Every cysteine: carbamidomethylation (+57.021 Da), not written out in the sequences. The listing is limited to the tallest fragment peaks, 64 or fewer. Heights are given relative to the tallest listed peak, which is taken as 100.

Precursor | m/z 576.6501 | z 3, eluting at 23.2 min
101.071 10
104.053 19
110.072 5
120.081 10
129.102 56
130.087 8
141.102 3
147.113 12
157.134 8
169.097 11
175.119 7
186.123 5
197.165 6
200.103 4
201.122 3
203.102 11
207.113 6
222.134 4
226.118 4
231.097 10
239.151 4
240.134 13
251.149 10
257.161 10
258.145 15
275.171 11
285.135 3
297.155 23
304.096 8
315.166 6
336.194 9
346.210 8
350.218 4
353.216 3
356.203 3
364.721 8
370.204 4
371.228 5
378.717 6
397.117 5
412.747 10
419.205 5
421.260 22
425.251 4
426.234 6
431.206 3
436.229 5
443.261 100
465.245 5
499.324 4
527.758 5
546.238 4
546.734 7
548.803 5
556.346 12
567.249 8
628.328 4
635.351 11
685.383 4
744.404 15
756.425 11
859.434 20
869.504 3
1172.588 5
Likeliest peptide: KLEKGEAIDGMIPAQK
Probability: 99%
Theoretical neutral mass: 1726.9288 Da
Matched intensity: 65%
Bonds covered: 12 of 15
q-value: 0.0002
Neutral mass: 1726.928 Da
Residues whose order the peaks leave open: K1-E3, G10-M11
Peak annotations: 443.261 -> y4 | 129.102 -> y1-H2O | 297.155 -> int(PAQ) | 859.434 -> y8 | 104.053 -> imm M | 258.145 -> y2-NH3 | 744.404 -> y7 | 147.113 -> y1 | 556.346 -> b5 | 756.425 -> b7 | 275.171 -> y2 | 169.097 -> int(PA) | 257.161 -> y2-H2O | 101.071 -> imm Q | 304.096 -> int(DGM) | 346.210 -> y3 | 130.087 -> y1-NH3 | 378.717 -> b7++ | 315.166 -> int(EKG) | 426.234 -> y4-NH3 | 186.123 -> int(KG) | 1172.588 -> b11 | 371.228 -> b3 | 370.204 -> b7-NH3++ | 200.103 -> int(AQ) | 425.251 -> y4-H2O | 685.383 -> b6 | 499.324 -> b4 | 222.134 -> y4++ | 869.504 -> b8 | 141.102 -> int(PA-CO) | 353.216 -> b3-H2O

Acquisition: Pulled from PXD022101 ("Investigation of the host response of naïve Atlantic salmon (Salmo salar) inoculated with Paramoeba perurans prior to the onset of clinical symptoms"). Species: Salmo salar. Experimental condition: material: blood serum. Protease for the digest: trypsin. Mass spectrometer: Q Exactive. Fragmentation method: HCD.